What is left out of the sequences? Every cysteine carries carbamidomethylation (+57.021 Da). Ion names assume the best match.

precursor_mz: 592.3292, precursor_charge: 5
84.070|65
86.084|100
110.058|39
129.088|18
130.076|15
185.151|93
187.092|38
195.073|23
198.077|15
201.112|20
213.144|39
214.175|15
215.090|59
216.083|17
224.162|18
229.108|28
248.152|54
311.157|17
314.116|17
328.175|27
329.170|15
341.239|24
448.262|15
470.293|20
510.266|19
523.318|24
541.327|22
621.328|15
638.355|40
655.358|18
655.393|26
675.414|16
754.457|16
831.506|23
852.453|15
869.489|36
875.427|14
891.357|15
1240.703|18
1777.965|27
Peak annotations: 675.414 y6, 831.506 y8 +GV, 1777.965 y17, 655.393 b6, 754.457 b7 +V, 869.489 b8 +D, 541.327 b10^2 +VI, 638.355 b6-17, 852.453 b8-17
Peptide call: KLVEANVDVIVIDTAHGHSQGVLNTVTK
Estimated probability: 0.60
Not ruled out: nothing close

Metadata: Sample species: Bacillus subtilis. The sample: extract: phosphopeptide enrichment. The sample was digested using trypsin. Data were collected on TripleTOF 5600.